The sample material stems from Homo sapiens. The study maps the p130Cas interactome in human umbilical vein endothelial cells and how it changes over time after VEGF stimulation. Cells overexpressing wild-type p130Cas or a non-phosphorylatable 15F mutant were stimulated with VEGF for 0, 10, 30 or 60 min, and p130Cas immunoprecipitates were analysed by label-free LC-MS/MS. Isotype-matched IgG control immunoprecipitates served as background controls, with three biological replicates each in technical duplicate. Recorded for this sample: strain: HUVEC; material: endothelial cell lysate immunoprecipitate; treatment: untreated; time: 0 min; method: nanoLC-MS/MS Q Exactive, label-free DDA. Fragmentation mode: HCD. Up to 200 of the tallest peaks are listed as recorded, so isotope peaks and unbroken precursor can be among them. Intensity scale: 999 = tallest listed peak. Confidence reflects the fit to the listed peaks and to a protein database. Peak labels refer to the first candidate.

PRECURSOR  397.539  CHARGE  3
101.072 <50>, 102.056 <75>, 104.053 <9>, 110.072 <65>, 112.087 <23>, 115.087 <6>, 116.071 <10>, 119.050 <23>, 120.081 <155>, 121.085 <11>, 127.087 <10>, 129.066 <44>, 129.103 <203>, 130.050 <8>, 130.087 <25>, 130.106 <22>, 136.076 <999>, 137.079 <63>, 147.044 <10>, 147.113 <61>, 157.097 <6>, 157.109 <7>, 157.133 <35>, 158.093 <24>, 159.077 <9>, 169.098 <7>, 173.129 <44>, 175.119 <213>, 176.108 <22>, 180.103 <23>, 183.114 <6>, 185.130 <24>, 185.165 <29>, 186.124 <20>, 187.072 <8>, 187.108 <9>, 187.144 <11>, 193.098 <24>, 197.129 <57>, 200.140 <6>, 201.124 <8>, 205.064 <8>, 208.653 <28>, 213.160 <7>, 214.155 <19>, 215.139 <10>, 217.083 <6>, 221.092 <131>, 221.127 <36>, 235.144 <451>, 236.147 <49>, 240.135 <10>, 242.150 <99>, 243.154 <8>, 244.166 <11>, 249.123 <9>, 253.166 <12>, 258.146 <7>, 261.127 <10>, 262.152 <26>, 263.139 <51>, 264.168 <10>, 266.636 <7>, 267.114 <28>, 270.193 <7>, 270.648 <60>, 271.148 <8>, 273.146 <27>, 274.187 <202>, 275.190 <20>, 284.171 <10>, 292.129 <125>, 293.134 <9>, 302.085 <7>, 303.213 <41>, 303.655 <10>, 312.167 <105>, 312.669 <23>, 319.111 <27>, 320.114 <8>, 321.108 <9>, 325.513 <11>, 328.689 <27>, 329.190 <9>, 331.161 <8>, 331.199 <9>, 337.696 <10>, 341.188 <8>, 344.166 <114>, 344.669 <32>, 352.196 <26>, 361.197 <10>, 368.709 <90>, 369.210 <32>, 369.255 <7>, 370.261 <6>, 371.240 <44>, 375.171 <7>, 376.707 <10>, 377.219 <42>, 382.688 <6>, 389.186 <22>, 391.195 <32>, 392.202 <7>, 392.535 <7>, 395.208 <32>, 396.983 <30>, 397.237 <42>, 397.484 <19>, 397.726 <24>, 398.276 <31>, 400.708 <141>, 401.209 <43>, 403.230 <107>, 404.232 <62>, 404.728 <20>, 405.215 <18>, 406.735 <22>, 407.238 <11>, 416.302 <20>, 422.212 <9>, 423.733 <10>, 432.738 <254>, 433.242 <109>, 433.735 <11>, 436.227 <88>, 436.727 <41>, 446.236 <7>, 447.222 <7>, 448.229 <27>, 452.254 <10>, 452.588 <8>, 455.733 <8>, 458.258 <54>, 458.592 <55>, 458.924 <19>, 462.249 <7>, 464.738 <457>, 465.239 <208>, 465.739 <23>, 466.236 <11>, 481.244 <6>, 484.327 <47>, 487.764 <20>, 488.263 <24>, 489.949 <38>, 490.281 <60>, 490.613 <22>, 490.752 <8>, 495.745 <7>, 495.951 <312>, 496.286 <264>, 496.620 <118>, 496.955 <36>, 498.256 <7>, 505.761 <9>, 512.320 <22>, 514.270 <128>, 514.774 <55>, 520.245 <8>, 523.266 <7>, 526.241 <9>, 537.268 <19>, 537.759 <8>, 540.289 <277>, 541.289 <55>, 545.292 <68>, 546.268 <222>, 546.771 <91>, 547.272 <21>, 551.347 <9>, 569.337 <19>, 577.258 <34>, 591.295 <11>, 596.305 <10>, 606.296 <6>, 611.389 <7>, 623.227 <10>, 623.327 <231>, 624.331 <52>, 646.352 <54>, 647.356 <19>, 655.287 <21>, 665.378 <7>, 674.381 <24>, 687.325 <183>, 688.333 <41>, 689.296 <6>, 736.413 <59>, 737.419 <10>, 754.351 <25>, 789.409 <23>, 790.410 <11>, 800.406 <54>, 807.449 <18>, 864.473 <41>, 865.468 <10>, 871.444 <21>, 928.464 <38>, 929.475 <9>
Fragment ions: int(GA-CO) at 101.072; imm. E at 102.056; imm. M at 104.053; imm. H at 110.072; imm. R-NH3 at 112.087; int(GA) at 129.066; imm. Y at 136.076; imm. Y isotope at 137.079; y1-H2O at 157.109; int(AI-CO) at 157.133; y1-NH3 at 158.093; y1 at 175.119; int(AI) at 185.130; int(YG-CO) at 193.098; int(YG) at 221.092; a2 at 235.144; a2 isotope at 236.147; int(GAI) at 242.150; int(GAI) isotope at 243.154; int(IM(ox)) at 261.127; b2 at 263.139; y4++ at 270.648; y4++ isotope at 271.148; y2 at 274.187; y2 isotope at 275.190; int(YGA) at 292.129; int(YGA) isotope at 293.134; y5-CH4SO++ at 312.167; y5-CH4SO++ isotope at 312.669; y5++ at 344.166; y5++ isotope at 344.669; y6-CH4SO++ at 368.709; y6-CH4SO++ isotope at 369.210; int(GAIM(ox)) at 389.186; b4 at 391.195; b4 isotope at 392.202; y6++ at 400.708; y6++ isotope at 401.209; y3 at 403.230; y3 isotope at 404.232; int(YGAI) at 405.215; y8-CH4SO++ at 432.738; y8-CH4SO++ isotope at 433.242; y7++ at 436.227; y7++ isotope at 436.727; y8-H2O++ at 455.733; y8++ at 464.738; y8++ isotope at 465.239; y8++ 2nd isotope at 465.739; y8++ 3rd isotope at 466.236; y9-CH4SO++ at 514.270; y9-CH4SO++ isotope at 514.774; y4-NH3 at 523.266; y9-H2O++ at 537.268; y9-NH3++ at 537.759; y4 at 540.289; y4 isotope at 541.289; y9++ at 546.268; y9++ isotope at 546.771; y9++ 2nd isotope at 547.272; y5-CH4SO at 623.327; y5-CH4SO isotope at 624.331; y5 at 687.325; y5 isotope at 688.333; y6-CH4SO at 736.413; y6-CH4SO isotope at 737.419; y6 at 800.406; y7-CH4SO at 807.449; y8-CH4SO at 864.473; y8-CH4SO isotope at 865.468; y7 at 871.444; y8 at 928.464; y8 isotope at 929.475
Sequence: VYGAIM(ox)HEVR
ID confidence: 0.99
Mods: oxidation on M6 | Elemental formula: C52H83N15O15S | Share of listed intensity explained: 67% | Cleavages seen: 9 of 9 | Neutral mass: 1189.595 Da | Stretches of unproven order: none